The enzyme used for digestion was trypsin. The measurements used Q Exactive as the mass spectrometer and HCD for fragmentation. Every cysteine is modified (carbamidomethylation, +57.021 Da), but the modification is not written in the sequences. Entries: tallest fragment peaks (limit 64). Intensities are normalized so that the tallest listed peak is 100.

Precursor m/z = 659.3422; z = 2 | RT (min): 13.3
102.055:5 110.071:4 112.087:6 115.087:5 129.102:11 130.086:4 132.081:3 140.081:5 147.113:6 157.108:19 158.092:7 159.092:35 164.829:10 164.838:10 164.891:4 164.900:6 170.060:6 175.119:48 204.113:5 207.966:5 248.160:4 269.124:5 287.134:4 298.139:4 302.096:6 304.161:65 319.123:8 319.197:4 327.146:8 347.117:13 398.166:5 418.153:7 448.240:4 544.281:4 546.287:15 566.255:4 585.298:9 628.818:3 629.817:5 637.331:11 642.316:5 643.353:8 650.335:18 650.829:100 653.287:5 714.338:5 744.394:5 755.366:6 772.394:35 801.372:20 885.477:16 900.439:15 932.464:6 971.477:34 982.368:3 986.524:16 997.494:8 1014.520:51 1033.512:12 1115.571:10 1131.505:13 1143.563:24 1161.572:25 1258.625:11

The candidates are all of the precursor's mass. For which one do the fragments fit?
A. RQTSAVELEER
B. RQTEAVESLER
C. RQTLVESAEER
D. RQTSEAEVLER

It is A, RQTSAVELEER.

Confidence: 0.99
Annotated peaks: 102.055 imm E; 112.087 imm R-NH3; 157.108 y1-H2O; 158.092 y1-NH3; 175.119 y1; 287.134 y2-NH3; 304.161 y2; 544.281 b5; 546.287 y4; 643.353 b6; 650.335 p-H2O 2+; 650.829 p-NH3 2+; 744.394 a7; 755.366 b7-NH3; 772.394 b7; 885.477 b8; 932.464 y8; 986.524 a9; 997.494 b9-NH3; 1014.520 b9; 1033.512 y9; 1115.571 a10; 1143.563 b10; 1161.572 y10